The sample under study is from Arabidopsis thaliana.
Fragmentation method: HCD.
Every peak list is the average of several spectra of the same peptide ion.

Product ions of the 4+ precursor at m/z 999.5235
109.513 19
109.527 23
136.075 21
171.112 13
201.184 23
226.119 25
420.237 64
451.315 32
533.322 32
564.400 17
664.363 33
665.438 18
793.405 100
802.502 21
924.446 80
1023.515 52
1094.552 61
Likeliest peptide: [iTRAQ8plex]-DIMEMVAPAGPMYQAGTLSGNPLAMTAGIHTLK[iTRAQ8plex]
Estimated confidence: probable, 90%
Modified residues: an iTRAQ 8-plex tag on the N-terminus and an iTRAQ 8-plex tag on K33
Elemental formula: C161[13C]14H288N44[15N]2O51S4
Theoretical neutral mass: 3994.0650 Da
Bond coverage: 10 of 32
Stretches of unproven order: P8-I29, H30-T31
Identified fragments:
136.075: immonium Y
171.112: int(VA)
226.119: int(PAG)
420.237: b1
451.315: y1
533.322: b2
564.400: y2
664.363: b3
793.405: b4
802.502: y4
924.446: b5
1023.515: b6
1094.552: b7